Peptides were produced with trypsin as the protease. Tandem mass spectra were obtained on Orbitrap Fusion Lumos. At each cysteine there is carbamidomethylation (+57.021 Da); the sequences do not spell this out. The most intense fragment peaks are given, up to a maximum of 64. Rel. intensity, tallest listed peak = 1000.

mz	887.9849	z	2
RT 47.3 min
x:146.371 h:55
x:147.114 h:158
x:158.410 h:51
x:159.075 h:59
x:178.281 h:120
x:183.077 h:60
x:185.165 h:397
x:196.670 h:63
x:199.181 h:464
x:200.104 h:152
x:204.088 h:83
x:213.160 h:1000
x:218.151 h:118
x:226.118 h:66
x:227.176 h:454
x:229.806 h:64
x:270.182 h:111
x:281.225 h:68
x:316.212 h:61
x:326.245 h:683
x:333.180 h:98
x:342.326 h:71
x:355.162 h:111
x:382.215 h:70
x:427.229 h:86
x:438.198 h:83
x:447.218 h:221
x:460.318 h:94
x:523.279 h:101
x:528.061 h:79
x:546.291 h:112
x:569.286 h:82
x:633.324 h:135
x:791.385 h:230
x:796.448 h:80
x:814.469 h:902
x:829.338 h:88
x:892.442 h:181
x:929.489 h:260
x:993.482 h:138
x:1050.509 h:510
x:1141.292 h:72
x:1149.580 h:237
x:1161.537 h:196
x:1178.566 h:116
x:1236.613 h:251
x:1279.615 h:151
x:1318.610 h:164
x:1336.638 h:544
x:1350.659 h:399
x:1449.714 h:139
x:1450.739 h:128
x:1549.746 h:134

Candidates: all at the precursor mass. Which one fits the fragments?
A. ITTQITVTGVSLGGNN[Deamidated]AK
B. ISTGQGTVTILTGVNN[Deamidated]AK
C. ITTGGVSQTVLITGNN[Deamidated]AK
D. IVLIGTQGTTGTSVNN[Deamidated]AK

Candidate D. Matching the b and y ions to the spectrum gives 4 for A, 5 for B, 4 for C and 16 for D.

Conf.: probable
Other contenders: IVLIGTQGTTGTSVN[Deamidated]NAK	unlikely
Fragment assignments for the first candidate:
147.11  y1
159.08  int(GT)
185.17  a2
199.18  int(LI-CO)
213.16  b2
218.15  y2
227.18  int(LI)
326.25  b3
333.18  y3
447.22  y4
546.29  y5
633.32  y6
791.39  y8
892.44  y9
993.48  y10
1050.51  y11
1161.54  y12-NH3
1178.57  y12
1279.62  y13
1318.61  y14-H2O
1336.64  y14
1449.71  y15